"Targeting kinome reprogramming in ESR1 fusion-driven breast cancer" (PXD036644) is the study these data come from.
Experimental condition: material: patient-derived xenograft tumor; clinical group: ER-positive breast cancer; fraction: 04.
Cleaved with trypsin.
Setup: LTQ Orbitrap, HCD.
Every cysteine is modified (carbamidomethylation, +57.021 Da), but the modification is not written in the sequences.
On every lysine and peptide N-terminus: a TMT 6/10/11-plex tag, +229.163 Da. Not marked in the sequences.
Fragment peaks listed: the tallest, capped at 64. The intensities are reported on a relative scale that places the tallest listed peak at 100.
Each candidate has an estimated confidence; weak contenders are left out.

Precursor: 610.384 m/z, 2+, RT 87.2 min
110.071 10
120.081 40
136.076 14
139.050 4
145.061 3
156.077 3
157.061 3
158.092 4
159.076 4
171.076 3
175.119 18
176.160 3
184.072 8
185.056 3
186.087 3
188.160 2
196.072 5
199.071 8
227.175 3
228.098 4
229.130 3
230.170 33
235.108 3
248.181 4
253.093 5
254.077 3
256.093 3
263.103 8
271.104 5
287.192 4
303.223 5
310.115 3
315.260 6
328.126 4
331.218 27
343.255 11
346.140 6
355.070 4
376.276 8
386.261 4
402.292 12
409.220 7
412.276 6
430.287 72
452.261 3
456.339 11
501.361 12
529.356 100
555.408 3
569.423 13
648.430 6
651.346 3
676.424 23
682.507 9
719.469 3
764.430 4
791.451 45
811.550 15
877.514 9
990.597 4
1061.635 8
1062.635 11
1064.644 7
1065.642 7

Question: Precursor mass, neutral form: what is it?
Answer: It comes to 1218.753 Da, via (m/z − 1.00728) × 2.

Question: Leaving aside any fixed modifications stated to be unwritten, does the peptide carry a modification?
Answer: Nope.

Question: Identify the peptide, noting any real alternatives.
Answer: LLILEYAR, 99%

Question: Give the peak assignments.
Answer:
- cleaved tag, 230.170
- y1, 175.119
- b5, 811.550
- imm(Y), 136.076
- b3, 569.423
- b2, 456.339
- b1, 343.255
- b4, 682.507
- y7, 877.514
- y3, 409.220
- a1, 315.260
- y6, 764.430
- y1-NH3, 158.092
- y2-NH3, 229.130
- y5, 651.346

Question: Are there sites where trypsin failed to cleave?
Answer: None.

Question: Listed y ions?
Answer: y1, y3, y5, y6 and y7.

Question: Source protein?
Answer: Nardilysin (NRDC, O43847, Homo sapiens), residues 818 to 825.

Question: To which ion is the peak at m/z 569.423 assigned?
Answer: For m/z 569.423, the assignment is b3: the first 3 residues (LLI), charge 1+.